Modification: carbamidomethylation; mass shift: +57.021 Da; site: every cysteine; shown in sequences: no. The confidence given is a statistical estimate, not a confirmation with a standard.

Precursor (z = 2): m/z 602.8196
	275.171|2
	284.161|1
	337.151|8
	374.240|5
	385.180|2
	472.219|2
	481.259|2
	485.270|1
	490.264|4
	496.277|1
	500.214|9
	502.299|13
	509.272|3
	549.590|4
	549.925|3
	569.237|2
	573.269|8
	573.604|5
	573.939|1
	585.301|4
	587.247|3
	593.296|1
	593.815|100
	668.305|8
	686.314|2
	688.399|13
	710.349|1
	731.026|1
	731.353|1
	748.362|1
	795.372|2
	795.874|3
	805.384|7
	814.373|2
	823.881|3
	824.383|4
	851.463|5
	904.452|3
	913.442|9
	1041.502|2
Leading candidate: QPQYSVQVQK (prob. 0.99)
Modified residues: none
Chemical formula: C53H85N15O17
Intensity explained: 71%
Bonds covered: 6 of 9
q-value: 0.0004
Order not shown by the fragments: Q1-P2, S5-V6, Q9-K10
Assignments: 275.171 -> y2, 374.240 -> y3, 502.299 -> y4, 688.399 -> y6, 851.463 -> y7, 490.264 -> y8 2+, 485.270 -> y4-NH3, 481.259 -> y8-H2O 2+, 337.151 -> b3-NH3, 500.214 -> b4-NH3, 587.247 -> b5-NH3, 686.314 -> b6-NH3, 814.373 -> b7-NH3, 913.442 -> b8-NH3, 1041.502 -> b9-NH3, 593.815 -> precursor-H2O 2+

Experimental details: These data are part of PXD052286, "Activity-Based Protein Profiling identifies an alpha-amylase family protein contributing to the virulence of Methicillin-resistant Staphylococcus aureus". The sample originates from Staphylococcus aureus. Recorded for this sample: strain: USA300 JE2; material: cells; medium: tryptic soy agar with 100 mM MgCl2; time: 24 h growth; extract: streptavidin enrichment of probe-labelled proteins. The proteins underwent trypsin digestion. MS2 spectra: CID, acquired on LTQ Orbitrap.